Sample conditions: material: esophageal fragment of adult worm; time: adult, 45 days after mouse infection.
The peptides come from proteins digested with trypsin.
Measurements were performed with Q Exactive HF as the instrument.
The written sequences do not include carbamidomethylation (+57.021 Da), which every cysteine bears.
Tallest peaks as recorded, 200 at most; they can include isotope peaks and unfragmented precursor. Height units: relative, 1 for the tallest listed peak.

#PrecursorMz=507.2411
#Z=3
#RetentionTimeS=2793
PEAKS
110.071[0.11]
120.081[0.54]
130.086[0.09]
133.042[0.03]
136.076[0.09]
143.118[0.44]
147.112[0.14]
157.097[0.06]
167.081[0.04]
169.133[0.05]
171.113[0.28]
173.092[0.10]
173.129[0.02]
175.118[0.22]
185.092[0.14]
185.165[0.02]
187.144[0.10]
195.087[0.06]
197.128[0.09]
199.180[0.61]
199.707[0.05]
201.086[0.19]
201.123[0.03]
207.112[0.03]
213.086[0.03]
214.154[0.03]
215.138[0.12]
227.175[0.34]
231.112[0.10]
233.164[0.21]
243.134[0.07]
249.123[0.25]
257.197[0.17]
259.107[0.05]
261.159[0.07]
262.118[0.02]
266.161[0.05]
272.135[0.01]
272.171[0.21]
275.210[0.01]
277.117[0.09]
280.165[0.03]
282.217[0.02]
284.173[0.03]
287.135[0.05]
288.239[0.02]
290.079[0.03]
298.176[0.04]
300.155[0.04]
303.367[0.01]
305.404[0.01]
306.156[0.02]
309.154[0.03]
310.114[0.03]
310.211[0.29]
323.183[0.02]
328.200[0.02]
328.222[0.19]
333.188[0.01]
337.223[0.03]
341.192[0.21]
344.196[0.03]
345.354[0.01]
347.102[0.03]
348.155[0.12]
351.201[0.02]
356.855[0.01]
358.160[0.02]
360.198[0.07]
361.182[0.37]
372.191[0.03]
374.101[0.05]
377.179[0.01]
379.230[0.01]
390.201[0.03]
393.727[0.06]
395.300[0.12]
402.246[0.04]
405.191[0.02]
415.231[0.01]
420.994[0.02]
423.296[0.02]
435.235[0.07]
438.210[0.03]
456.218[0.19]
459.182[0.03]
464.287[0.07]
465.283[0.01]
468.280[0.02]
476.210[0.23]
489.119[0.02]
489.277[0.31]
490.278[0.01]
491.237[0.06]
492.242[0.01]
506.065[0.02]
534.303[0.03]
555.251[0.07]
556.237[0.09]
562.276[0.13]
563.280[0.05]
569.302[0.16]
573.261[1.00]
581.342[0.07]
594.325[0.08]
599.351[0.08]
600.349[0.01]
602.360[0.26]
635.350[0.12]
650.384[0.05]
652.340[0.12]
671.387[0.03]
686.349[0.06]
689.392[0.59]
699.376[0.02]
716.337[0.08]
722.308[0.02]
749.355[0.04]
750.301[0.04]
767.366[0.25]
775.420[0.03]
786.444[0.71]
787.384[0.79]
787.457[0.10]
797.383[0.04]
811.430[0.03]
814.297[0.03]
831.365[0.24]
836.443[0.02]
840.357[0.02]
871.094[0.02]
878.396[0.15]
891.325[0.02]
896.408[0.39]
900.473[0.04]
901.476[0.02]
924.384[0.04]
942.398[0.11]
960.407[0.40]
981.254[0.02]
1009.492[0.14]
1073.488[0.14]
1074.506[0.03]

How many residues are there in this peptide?
It has 13 residues.

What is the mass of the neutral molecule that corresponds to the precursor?
The calculation (m/z − 1.00728) × 3 returns 1518.701 Da.

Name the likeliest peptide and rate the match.
- VAEFLEDM[Oxidation]IDGHK - 0.99

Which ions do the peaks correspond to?
120.081 immonium F, 143.118 a2, 960.407 y8, 896.408 y8-CH4SO, 171.113 b2, 767.366 y7-CH4SO, 831.365 y7, 341.192 y3, 456.218 y4, 569.302 y5, 147.112 y1, 1073.488 y9, 1009.492 y9-CH4SO, 348.155 int(AEF), 652.340 y6-CH4SO, 942.398 y8-H2O, 110.071 immonium H, 130.086 y1-NH3, 716.337 y6, 266.161 y2-H2O, 300.155 b3, 284.173 y2, 438.210 y4-H2O, 372.191 int(EFL-H2O), 310.114 int(DGH), 390.201 int(EFL), 323.183 y3-H2O, 358.160 int(LED)
Apparently also in the isolation window: ILPSISGGIR, charge 2, m/z 506.81; its peaks: 175.118 y1, 227.175 b2, 402.246 y4, 489.277 y5, 602.360 y6, 689.392 y7, 786.444 y8